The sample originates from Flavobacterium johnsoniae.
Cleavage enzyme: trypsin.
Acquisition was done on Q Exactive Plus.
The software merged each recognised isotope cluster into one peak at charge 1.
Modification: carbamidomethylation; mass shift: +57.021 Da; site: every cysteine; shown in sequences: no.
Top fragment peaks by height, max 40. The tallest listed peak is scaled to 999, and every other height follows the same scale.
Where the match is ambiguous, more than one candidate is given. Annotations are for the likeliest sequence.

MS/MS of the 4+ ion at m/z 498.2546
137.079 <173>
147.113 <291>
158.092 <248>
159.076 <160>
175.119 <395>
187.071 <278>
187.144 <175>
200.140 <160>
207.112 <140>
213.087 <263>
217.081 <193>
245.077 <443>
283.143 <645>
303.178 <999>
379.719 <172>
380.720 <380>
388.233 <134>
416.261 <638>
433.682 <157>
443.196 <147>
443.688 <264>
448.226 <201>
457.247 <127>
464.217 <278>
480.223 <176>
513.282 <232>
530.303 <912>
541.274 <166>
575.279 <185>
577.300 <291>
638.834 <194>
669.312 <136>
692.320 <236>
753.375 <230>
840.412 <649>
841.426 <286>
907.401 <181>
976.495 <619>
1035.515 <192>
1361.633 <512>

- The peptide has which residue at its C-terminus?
  Arginine (R)

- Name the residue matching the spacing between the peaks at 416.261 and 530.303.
  The residue matching the gap of 114.042 is asparagine (N), residue mass 114.043.

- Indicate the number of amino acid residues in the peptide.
  The peptide has 18 residues.

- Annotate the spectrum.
  y1 +R (175.12) | y3 +GA (303.18) | y4 +L (416.26) | y5 +N (530.30) | b4 (464.22) | b5 +L (577.30) | b6 +D (692.32) | b8 +TN (907.40) | b9 +K (1035.52) | b10²⁺ +N (575.28) | b12 +PD (1361.63) | y1-NH3 (158.09) | y5-NH3 (513.28) | b3-H2O (283.14) | int(PD) (213.09) | int(DT) (217.08)

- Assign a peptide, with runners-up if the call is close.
  KGDYLDTNKNPDVNLGAR
Certainty: confident

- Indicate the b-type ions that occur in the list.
  b4, b5, b6, b8, b9, b10 and b12.

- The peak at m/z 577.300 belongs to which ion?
  At m/z 577.300: b5, corresponding to the first 5 residues (KGDYL), charge 1+.

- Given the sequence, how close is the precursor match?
  With a calculated m/z of 498.2552, the error comes to -1.1 ppm.

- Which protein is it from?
  RagB/SusD family nutrient uptake outer membrane protein (BKM63_00025, A0A1J7BYA9), residues 503 to 520.